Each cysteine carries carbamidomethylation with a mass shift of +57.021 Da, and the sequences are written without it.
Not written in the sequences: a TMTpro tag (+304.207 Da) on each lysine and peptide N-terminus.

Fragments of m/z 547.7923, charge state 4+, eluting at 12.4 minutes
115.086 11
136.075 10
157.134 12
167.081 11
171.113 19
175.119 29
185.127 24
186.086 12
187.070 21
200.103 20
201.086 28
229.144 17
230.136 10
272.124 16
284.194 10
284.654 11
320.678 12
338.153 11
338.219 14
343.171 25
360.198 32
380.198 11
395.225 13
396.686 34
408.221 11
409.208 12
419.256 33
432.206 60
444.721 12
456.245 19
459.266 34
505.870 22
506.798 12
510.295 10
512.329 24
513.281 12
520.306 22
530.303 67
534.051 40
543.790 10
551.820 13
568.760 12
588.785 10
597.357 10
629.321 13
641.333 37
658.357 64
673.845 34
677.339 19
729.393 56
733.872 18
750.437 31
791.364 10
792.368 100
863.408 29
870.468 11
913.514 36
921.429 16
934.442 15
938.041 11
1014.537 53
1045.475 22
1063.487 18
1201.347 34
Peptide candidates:
- NEEDAAELVALAQAVNAR (high)
PTMs: only the fixed ones
Elemental formula: C86[13C]7H155N25[15N]2O33
Calculated mass: 2187.1456 Da
Cleavages seen: 14 of 17
Source protein: Ubiquitin-like modifier-activating enzyme 1 (UBA1, P22314)
Organism: Homo sapiens
Residues the ladder does not order: A10-L11, N16-A17
What each peak is: {"int(AL-CO)": 157.134, "int(VA)": 171.113, "y_1": 175.119, "int(AL)": 185.127, "int(NA)": 186.086, "int(DA)": 187.070, "int(AQ)": 200.103, "int(AE)": 201.086, "y_4 2+": 230.136, "int(AAE)": 272.124, "int(LVA)": 284.194, "y_3-NH3": 343.171, "y_3": 360.198, "b_1": 419.256, "y_4": 459.266, "y_10 2+": 506.798, "y_5-NH3": 513.281, "a_2": 520.306, "y_5": 530.303, "y_6-NH3": 641.333, "y_6": 658.357, "b_3": 677.339, "y_7": 729.393, "b_4": 792.368, "b_5": 863.408, "y_9": 913.514, "b_6": 934.442, "b_7-H2O": 1045.475, "b_7": 1063.487}

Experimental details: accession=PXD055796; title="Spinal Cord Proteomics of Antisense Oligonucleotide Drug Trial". Species of origin: Homo sapiens. Experimental condition: run type: fraction series; material: spinal cord tissue; extract: high-pH reversed-phase peptide fraction; fraction: 60. Peptides were produced with trypsin as the protease. Mass spectrometer: Orbitrap Astral. Fragmentation method: HCD.